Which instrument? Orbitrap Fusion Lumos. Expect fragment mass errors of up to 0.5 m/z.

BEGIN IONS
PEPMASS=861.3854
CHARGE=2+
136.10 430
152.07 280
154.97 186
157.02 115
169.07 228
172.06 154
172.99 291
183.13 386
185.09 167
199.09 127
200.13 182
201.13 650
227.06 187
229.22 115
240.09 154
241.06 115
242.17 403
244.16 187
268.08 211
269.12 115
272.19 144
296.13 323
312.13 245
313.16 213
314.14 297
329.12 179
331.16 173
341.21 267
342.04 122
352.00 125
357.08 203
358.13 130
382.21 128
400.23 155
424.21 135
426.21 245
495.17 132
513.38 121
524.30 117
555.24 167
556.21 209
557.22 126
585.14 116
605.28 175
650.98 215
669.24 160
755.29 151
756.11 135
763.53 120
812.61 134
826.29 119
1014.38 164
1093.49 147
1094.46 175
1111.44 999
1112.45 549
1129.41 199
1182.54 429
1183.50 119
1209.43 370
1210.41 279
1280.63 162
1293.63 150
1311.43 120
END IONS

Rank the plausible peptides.
EAIQAPSEENES[Phospho]PLK
Reliability: very high
Competing matches: nothing close

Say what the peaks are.
a2 (172.99) | b2-H2O (183.13) | b2 (201.13) | y2-H2O (242.17) | b3-H2O (296.13) | b3 (314.14) | y3 (357.08) | b4-H2O (424.21) | y4-H3PO4 (426.21) | b5-H2O (495.17) | b5 or y8++ (513.38) | y4 (524.30) | y5-H3PO4 (555.24) | y10++ (605.28) | y6-H3PO4 (669.24) | precursor-H3PO4++ (812.61) | b8 (826.29) | y9-H3PO4 (1014.38) | y9-H2O (1094.46) | y10-H3PO4 (1111.44) | y9 (1112.45) | y11-H3PO4 (1182.54) | y11-H3PO4 13C (1183.50) | y10 (1209.43) | y10 13C (1210.41) | y11 (1280.63)

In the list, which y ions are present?
y3, y4, y9, y10 and y11.